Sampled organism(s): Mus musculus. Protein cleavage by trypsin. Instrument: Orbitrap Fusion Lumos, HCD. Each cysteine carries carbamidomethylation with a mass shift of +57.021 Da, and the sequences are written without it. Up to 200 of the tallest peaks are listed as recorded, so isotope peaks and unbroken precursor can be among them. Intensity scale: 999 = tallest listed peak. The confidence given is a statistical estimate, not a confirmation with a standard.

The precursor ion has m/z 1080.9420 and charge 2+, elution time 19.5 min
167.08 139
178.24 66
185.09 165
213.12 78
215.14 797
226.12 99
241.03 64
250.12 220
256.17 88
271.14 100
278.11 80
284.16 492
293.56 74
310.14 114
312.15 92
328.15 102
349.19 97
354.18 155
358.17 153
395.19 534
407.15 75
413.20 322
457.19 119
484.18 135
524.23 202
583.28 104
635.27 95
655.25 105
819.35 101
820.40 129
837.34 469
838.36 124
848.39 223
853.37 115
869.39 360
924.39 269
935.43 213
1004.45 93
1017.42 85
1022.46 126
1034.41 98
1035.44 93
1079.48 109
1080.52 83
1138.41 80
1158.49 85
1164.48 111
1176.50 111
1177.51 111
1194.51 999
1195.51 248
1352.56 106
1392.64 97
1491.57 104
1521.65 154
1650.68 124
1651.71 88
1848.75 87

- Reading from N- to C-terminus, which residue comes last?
  V, valine.

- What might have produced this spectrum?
  AAQSPQQHSSGDPTEEES[Phospho]PV
Estimated probability: 99%

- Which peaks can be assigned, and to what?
  167.08 (SP-H2O internal) | 185.09 (SP internal) | 215.14 (y2) | 226.12 (PQ internal) | 271.14 (b3) | 284.16 (y3-H3PO4) | 310.14 (PTE-H2O internal) | 328.15 (PTE internal) | 354.18 (PQQ internal) | 358.17 (b4) | 413.20 (y4-H3PO4) | 457.19 (PTEE internal) | 583.28 (b6) | 820.40 (a8) | 848.39 (b8) | 853.37 (y16-H3PO4^2+) | 869.39 (y8-H3PO4) | 935.43 (b9) | 1004.45 (b10-H2O) | 1022.46 (b10) | 1176.50 (b12-H2O) | 1177.51 (b12-H2O iso1) | 1194.51 (b12) | 1195.51 (b12 iso1) | 1352.56 (y13-H3PO4) | 1521.65 (b15) | 1650.68 (b16) | 1848.75 (b18-H3PO4)

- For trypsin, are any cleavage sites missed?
  None present.

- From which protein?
  Monocarboxylate transporter 1 (Slc16a1, P53986), residues 474 to 493.

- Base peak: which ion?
  m/z 1194.51 is b12: the first 12 residues (AAQSPQQHSSGD), charge 1+.

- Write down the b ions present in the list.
  b3, b4, b6, b8, b9, b10, b12, b15 and b16.